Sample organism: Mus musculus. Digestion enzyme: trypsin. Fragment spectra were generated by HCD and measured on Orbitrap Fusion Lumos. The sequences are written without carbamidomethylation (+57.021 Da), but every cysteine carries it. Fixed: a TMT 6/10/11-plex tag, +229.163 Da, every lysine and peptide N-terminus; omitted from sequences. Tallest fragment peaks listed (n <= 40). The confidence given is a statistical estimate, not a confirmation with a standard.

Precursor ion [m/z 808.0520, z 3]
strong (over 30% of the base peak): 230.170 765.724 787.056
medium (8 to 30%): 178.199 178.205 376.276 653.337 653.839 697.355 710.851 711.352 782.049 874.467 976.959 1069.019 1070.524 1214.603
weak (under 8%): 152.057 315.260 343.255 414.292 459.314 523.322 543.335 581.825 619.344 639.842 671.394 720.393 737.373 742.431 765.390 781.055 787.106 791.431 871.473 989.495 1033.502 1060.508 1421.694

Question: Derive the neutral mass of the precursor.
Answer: 2421.134 Da, obtained as 3 × (m/z − 1.00728).

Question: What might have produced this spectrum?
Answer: LAEQAERYDDM(+15.99)ATCM(+15.99)K
Probability correct: 99%
Competing matches: none

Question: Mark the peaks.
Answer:
y(1): 376.276
b(1): 343.255
b(2): 414.292
b(3): 543.335
b(4): 671.394
b(5): 742.431
b(6): 871.473
b(9)(2+): 653.337
b(10)(2+): 710.851
y(2)-CH4SO: 459.314
y(3)-CH4SO: 619.344
y(4)-CH4SO: 720.393
y(5)-CH4SO: 791.431
a(1): 315.260
tag ion: 230.170
b(9)(2+)+i: 653.839
b(10)(2+)+i: 711.352